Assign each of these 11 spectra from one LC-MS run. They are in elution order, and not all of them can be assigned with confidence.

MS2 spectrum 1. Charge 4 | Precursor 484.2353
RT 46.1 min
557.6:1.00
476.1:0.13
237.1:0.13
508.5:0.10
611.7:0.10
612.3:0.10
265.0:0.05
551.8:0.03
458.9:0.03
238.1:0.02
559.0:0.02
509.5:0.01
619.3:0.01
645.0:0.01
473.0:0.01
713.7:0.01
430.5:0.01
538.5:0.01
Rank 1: TYFPHFDVSH(cam)GSAQVKG
Chance of being right: 15%
Could also be: TYFPH(cam)FDVSHGSAQVKG (10%); TYFPHFDVSHGSAQVK(cam)G (5%); (cam)-TYFPHFDVSHGSAQVKG (5%)
Identified fragments, taking the likeliest candidate: 557.6 is y15(3+); 476.1 is y13(3+); 237.1 is a2; 508.5 is y14(3+); 611.7 is y16(3+); 265.0 is b2

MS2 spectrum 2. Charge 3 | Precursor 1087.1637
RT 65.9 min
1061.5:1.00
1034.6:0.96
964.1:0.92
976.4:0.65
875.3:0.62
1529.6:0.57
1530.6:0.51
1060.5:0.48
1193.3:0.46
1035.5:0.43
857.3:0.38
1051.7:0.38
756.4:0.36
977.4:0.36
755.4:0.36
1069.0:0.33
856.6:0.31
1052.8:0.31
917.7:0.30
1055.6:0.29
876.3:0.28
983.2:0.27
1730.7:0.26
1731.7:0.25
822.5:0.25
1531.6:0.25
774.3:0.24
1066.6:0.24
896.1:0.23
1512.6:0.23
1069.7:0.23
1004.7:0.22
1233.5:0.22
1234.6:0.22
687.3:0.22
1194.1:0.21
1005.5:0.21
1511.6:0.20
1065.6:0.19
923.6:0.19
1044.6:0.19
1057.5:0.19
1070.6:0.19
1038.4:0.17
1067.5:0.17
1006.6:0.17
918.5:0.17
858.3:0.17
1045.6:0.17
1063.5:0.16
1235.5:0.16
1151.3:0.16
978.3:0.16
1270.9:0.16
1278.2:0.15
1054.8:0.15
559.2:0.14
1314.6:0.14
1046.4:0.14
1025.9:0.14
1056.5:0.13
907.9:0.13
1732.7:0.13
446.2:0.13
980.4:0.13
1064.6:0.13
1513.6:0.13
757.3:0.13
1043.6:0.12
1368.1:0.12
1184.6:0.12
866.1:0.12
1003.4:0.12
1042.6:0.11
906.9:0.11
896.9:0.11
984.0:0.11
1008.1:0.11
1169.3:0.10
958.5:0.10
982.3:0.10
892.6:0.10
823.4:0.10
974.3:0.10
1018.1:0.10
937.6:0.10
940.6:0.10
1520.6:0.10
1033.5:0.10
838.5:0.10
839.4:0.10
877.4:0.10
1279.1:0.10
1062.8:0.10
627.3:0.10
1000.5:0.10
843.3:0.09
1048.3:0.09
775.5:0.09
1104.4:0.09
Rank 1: (cam)-SSVDIQSPEGGDNSVPLSSIEQTPNEESSNV
Chance of being right: 40%
Identified fragments: 976.4 is y9; 875.3 is y8; 1529.6 is b15; 1530.6 is b15 13C; 1193.3 is b23(2+); 756.4 is b15-H2O(2+) or b7-H2O; 977.4 is y9 13C; 876.3 is y8 13C; 1730.7 is y16; 1731.7 is y16 13C; 774.3 is b7; 1233.5 is y11; 687.3 is b6; 1057.5 is b10; 559.2 is b5; 446.2 is b4; 1520.6 is y14; 1000.5 is b9; 775.5 is b7 13C; 1104.4 is y10

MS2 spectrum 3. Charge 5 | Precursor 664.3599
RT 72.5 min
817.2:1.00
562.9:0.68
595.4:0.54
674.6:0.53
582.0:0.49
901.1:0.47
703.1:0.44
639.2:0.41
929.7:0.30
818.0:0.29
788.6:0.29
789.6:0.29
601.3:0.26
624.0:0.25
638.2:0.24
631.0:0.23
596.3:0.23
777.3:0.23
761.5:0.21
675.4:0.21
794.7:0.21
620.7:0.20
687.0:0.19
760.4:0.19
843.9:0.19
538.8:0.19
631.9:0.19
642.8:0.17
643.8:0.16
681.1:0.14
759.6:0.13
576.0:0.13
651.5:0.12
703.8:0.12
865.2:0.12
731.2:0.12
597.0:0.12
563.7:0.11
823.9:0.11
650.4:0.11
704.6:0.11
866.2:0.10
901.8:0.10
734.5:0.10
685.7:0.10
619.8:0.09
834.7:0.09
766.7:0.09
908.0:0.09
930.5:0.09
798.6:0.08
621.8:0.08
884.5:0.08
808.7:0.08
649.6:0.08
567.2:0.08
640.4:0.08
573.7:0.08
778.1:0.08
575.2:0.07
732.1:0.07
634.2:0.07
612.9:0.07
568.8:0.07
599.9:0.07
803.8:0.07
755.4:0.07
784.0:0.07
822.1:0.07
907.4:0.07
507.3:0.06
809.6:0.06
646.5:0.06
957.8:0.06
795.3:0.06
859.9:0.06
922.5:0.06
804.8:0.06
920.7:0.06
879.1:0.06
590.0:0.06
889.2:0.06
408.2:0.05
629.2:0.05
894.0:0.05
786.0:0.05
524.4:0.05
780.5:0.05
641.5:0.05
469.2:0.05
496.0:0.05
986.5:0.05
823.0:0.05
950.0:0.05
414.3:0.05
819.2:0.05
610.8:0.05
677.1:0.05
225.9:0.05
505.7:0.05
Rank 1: none found

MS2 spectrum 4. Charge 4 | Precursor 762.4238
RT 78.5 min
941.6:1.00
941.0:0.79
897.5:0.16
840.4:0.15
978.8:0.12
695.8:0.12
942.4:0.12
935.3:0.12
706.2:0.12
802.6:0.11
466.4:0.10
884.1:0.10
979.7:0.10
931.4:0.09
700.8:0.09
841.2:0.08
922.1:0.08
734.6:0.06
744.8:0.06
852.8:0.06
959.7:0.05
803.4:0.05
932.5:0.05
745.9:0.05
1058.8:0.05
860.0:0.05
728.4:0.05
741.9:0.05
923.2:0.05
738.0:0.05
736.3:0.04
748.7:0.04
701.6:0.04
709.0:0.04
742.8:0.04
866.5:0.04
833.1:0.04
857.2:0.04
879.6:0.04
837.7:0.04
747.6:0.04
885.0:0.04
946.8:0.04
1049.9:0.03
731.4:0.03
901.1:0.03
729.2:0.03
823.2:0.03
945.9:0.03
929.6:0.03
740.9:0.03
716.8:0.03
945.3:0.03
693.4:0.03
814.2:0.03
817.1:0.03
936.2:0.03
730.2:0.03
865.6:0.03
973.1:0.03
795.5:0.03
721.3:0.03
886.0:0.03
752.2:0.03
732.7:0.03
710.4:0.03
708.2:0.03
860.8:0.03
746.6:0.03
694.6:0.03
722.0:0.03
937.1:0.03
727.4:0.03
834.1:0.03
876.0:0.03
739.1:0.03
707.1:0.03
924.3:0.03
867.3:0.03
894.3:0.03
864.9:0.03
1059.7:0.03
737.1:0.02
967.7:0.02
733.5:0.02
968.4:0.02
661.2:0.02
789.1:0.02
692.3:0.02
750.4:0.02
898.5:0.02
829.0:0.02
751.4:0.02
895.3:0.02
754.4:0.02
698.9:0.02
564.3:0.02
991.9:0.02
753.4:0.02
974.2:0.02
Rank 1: LLGNMIVIVLGH(cam)HLGKDFTPAAQAAFQK
Chance of being right: 20%
Could also be: (cam)-LLGNMIVIVLGHHLGKDFTPAAQAAFQK (15%); LLGNMIVIVLGHH(cam)LGKDFTPAAQAAFQK (10%); LLGNM(cam)IVIVLGHHLGKDFTPAAQAAFQK (5%)
Identified fragments, taking the likeliest candidate: 941.0 is y26(3+); 840.4 is y23(3+); 978.8 is y27(3+); 706.2 is b19(3+); 802.6 is y22(3+); 466.4 is y9(2+); 884.1 is y24(3+); 931.4 is y9; 932.5 is y9 13C; 692.3 is y6

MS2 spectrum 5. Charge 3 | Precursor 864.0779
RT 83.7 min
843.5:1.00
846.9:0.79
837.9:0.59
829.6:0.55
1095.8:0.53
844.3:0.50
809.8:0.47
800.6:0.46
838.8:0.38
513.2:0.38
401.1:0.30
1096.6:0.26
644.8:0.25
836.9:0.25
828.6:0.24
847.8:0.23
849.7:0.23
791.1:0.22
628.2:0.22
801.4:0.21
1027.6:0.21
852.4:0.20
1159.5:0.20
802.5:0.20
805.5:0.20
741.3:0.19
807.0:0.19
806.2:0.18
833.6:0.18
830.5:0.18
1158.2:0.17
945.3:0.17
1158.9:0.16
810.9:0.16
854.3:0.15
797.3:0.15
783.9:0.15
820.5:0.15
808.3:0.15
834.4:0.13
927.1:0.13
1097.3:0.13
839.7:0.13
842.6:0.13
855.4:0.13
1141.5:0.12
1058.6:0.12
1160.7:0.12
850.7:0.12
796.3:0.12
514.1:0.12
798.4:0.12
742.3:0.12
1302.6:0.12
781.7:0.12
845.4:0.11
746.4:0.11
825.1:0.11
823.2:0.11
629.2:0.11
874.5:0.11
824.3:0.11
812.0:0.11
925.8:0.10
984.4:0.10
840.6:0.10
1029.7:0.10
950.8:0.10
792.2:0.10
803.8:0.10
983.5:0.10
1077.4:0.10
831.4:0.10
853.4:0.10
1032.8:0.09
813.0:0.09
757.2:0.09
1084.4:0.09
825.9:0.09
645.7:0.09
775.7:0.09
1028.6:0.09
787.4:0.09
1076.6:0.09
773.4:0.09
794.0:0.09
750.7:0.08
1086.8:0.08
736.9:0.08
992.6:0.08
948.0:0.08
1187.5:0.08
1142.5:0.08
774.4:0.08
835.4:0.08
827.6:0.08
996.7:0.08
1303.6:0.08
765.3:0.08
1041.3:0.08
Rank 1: REDPTFQALEDFGTELIDSGH(cam)R
Chance of being right: 70%
Identified fragments: 1095.8 is y19(2+); 513.2 is y4; 401.1 is b3; 644.8 is y11(2+); 628.2 is y5; 741.3 is y6; 945.3 is b8; 854.3 is y7; 1141.5 is y10; 514.1 is y4 13C; 742.3 is y6 13C; 1302.6 is b11; 746.4 is b6; 629.2 is y5 13C; 874.5 is b7; 983.5 is y8; 1084.4 is y9; 1187.5 is b10; 1142.5 is y10 13C; 996.7 is y17(2+); 1303.6 is b11 13C; 1041.3 is b9-NH3

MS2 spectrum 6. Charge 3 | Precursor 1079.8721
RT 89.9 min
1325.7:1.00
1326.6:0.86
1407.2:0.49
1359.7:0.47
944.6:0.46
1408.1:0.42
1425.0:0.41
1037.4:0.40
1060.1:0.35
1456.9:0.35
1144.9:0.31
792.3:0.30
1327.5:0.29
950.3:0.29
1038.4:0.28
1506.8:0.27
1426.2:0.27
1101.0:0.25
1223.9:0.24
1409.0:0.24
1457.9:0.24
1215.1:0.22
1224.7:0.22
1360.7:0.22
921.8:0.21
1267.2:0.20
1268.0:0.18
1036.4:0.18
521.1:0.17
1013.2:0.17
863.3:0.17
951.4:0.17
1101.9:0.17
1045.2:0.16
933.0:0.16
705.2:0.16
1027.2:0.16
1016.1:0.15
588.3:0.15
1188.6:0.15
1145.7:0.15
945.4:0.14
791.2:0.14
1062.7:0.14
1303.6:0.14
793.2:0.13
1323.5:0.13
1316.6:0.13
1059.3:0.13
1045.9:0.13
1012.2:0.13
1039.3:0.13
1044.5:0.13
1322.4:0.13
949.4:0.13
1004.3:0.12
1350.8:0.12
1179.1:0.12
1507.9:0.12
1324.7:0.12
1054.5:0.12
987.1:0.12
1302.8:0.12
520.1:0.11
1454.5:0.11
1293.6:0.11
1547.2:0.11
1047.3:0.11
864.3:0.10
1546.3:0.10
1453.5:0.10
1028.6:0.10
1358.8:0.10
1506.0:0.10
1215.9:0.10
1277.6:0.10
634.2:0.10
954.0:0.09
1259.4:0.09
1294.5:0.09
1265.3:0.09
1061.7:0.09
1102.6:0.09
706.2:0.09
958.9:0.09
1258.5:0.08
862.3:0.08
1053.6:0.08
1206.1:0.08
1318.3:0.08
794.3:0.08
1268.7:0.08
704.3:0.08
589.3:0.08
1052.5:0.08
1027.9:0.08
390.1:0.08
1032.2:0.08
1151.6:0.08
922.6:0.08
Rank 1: LLVVYPWTQRYFDSFGDLSSASAIMGN(deam)AK
Chance of being right: 80%
Could also be: LLVVYPWTQ(deam)RYFDSFGDLSSASAIMGNAK (5%)
Identified fragments, taking the likeliest candidate: 1325.7 is y24(2+); 1407.2 is y25(2+); 1425.0 is b25(2+); 1037.4 is y11; 1456.9 is y26(2+); 1144.9 is b19(2+); 792.3 is y8; 950.3 is y10; 1038.4 is y11 13C; 1101.0 is b18(2+); 1267.2 is b22(2+); 521.1 is y5; 863.3 is y9; 951.4 is y10 13C; 705.2 is y7; 588.3 is b5; 793.2 is y8 13C; 1044.5 is b17(2+); 1322.4 is y14; 987.1 is b16(2+); 1302.8 is b23(2+); 864.3 is y9 13C; 1546.3 is b28(2+); 1506.0 is y27(2+); 634.2 is y6; 706.2 is y7 13C; 589.3 is b5 13C; 390.1 is y4

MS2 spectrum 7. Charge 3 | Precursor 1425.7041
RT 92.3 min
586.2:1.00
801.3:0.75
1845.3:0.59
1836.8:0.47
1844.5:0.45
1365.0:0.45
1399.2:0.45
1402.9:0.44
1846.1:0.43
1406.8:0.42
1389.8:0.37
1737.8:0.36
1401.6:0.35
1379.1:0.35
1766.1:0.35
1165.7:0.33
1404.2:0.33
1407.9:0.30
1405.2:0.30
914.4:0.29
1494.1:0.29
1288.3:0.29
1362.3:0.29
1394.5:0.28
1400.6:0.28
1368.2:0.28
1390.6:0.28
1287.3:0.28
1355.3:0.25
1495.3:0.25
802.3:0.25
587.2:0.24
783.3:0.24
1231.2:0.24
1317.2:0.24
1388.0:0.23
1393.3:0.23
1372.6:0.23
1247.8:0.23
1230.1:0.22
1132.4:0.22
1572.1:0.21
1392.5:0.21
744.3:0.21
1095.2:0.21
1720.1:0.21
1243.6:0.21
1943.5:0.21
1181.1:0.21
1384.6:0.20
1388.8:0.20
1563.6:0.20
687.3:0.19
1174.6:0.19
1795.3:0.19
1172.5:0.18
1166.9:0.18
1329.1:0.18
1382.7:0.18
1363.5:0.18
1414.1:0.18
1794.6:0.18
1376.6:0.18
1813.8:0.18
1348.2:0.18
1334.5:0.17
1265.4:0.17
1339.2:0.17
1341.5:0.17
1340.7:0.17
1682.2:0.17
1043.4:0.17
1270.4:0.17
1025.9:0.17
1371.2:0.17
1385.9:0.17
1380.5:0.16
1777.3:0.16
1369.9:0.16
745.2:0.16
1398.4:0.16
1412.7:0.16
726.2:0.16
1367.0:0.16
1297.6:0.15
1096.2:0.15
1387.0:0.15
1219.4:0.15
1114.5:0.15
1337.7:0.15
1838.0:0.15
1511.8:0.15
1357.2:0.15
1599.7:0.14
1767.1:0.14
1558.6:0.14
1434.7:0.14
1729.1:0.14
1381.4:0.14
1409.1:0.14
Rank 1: QGQIIYN(deam)WQGAQSTQDEVAASAILTAQLDEELGGTPVQSR with an M+1 precursor
Chance of being right: 65%
Could also be: QGQIIYN(deam)WQGAQ(deam)STQDEVAASAILTAQLDEELGGTPVQSR (5%)
Identified fragments, taking the likeliest candidate: 586.2 is y5; 801.3 is y8; 1845.3 is b35(2+); 1766.1 is b33(2+); 1165.7 is b22-H2O(2+); 914.4 is y9; 1494.1 is b28(2+); 1400.6 is y13; 802.3 is y8 13C; 587.2 is y5 13C; 783.3 is y8-H2O; 1231.2 is b23(2+); 1132.4 is b9; 744.3 is y7; 687.3 is y6; 1174.6 is b22(2+); 1172.5 is y11; 1794.6 is b34(2+); 1813.8 is y17; 1043.4 is y10 or y20(2+); 1114.5 is b9-H2O or y22(2+); 1599.7 is y15; 1558.6 is b14-H2O; 1729.1 is y33(2+)

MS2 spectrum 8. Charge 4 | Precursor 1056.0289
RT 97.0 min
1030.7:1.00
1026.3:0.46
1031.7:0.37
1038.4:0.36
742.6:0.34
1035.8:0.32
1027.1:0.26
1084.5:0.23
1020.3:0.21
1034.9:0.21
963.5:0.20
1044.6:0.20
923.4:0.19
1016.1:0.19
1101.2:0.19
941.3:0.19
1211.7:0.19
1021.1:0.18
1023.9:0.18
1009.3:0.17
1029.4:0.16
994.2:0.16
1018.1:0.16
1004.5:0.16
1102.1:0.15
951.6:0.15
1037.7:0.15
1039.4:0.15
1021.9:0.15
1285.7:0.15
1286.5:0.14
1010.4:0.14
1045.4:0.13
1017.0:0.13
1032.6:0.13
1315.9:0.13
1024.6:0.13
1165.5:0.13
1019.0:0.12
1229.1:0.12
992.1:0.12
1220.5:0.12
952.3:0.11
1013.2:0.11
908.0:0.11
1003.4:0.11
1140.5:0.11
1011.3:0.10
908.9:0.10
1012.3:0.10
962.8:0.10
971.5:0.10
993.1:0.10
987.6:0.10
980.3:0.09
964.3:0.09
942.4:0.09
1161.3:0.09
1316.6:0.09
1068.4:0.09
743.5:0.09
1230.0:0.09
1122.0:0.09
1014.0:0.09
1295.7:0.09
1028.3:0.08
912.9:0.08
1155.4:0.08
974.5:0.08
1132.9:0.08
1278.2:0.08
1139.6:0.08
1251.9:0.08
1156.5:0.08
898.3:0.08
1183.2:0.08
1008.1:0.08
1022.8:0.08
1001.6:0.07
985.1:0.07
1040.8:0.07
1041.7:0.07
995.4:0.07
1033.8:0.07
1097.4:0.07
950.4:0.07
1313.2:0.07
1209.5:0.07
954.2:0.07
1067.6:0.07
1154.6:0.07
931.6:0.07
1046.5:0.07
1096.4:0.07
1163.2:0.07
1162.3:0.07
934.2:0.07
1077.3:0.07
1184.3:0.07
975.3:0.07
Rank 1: QNLLQAAGNVGQASGELLQQIGESDTDPHFQDVLM(cam)QLAK
Chance of being right: 20%
Could also be: QNLLQAAGNVGQASGELLQQIGESDTDPH(cam)FQDVLMQLAK (10%); QNLLQAAGNVGQASGELLQQIGESDTDPHFQD(cam)VLMQLAK (5%)
Identified fragments, taking the likeliest candidate: 742.6 is y12(2+) or y6-H2O; 1101.2 is y19(2+); 1285.7 is y22(2+); 1229.1 is y21(2+); 974.5 is y8

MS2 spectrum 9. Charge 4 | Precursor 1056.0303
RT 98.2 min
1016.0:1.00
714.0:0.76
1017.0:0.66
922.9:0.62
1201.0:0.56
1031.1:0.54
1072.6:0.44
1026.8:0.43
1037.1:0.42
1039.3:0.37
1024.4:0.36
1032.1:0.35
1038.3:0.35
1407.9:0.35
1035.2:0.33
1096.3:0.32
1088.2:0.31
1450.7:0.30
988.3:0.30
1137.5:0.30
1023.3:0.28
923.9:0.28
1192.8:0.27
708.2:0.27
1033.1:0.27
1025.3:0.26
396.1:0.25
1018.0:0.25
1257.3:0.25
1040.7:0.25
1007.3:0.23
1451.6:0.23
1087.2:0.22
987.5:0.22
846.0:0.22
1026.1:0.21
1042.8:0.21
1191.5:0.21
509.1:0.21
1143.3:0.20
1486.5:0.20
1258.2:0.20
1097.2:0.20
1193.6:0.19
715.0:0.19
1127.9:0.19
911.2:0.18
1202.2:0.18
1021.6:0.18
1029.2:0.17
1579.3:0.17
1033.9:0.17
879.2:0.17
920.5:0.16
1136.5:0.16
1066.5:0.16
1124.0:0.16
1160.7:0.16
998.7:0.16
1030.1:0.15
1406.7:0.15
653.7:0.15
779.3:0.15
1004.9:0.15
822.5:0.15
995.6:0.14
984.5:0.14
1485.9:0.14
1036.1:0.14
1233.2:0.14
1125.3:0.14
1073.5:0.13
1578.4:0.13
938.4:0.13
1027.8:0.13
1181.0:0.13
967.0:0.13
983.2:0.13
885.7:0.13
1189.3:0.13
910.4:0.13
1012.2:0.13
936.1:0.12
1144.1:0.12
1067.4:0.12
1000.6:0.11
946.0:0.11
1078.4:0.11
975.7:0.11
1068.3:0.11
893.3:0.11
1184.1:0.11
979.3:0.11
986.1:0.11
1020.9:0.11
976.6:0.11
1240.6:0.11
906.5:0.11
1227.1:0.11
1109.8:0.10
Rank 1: no reliable match

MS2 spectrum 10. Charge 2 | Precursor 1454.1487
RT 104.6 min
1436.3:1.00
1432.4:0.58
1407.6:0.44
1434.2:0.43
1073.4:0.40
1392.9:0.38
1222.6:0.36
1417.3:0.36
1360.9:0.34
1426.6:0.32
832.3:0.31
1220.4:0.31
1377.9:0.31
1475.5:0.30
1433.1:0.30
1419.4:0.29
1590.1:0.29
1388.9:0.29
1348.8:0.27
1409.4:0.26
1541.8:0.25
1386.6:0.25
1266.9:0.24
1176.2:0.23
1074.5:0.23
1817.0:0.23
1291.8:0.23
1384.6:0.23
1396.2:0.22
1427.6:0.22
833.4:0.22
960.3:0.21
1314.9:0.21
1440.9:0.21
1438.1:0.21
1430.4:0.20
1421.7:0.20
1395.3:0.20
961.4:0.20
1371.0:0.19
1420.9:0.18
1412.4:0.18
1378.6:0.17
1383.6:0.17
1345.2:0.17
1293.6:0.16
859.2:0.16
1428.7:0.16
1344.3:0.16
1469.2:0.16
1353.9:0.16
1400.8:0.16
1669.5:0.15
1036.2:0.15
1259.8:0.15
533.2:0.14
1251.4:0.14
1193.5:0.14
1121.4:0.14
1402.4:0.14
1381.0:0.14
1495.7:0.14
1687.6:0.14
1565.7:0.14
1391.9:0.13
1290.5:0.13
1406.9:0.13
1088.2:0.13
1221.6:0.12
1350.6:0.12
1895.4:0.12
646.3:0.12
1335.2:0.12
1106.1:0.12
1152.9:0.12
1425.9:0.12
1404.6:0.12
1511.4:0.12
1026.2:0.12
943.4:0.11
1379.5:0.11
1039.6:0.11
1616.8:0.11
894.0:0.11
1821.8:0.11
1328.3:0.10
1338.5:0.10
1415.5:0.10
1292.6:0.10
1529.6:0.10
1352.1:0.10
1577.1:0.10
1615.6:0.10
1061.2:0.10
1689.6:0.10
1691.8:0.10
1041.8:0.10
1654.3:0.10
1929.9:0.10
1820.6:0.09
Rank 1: NFEMC(cam)QEFEQNASAFLQWIQETR with an M+1 precursor
Chance of being right: 45%
Could also be: N(deam)FEMC(cam)QEFEQNASAFLQWIQETR (25%); NFEMC(cam)Q(deam)EFEQNASAFLQWIQETR (15%); NFEMC(cam)QEFEQN(deam)ASAFLQWIQETR (5%)
Identified fragments, taking the likeliest candidate: 1073.4 is y8; 832.3 is y6; 1220.4 is y9; 1074.5 is y8 13C; 1291.8 is y10; 960.3 is y7; 1378.6 is y11; 1669.5 is b14-NH3; 533.2 is y4; 646.3 is y5; 1511.4 is b12-NH3; 943.4 is y7-NH3; 1379.5 is y11 13C; 1292.6 is y10 13C; 1615.6 is b13; 1691.8 is y14; 1820.6 is y15

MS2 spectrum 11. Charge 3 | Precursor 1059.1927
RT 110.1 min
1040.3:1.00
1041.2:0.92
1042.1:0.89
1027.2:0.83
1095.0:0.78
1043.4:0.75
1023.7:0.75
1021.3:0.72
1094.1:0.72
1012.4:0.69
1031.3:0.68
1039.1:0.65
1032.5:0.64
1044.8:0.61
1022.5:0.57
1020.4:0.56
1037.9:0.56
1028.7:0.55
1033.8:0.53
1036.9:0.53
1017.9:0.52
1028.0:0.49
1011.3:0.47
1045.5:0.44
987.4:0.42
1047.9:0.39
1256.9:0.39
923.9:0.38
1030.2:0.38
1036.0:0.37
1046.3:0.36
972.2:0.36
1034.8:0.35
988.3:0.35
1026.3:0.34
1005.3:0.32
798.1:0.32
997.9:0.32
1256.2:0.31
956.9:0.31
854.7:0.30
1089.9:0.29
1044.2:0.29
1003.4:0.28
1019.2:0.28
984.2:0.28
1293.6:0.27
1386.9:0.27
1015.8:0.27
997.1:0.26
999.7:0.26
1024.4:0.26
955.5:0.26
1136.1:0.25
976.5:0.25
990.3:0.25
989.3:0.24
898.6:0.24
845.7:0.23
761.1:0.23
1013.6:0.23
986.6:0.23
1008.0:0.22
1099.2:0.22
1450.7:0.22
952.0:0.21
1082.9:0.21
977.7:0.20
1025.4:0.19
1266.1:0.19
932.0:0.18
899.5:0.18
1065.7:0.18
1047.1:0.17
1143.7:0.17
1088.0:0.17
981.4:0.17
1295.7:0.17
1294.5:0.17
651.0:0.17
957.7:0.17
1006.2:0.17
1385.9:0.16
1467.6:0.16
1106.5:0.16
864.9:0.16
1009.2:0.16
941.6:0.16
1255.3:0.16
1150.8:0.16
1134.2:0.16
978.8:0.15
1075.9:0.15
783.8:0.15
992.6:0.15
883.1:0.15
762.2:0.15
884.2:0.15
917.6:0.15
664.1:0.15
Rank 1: EDPLKDLNDLAQELISSGTFNIDQIEEK with an M+1 precursor
Chance of being right: 35%
Could also be: EDPLKDLNDLAQELISSGTFNIDQ(deam)IEEK (10%); EDPLKDLNDLAQELISSGTFN(deam)IDQIEEK (10%)
Identified fragments, taking the likeliest candidate: 1094.1 is b20(2+); 1020.4 is b19(2+); 798.1 is b14(2+); 854.7 is b15(2+); 1293.6 is y11; 1450.7 is y13-NH3 or b26(2+); 1294.5 is y11 13C; 1385.9 is b25(2+); 1467.6 is y13; 941.6 is b17(2+)

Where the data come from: For digestion, trypsin was used. Spectra were acquired by CID fragmentation. Low-resolution MS/MS; allow 0.5 m/z on fragment masses.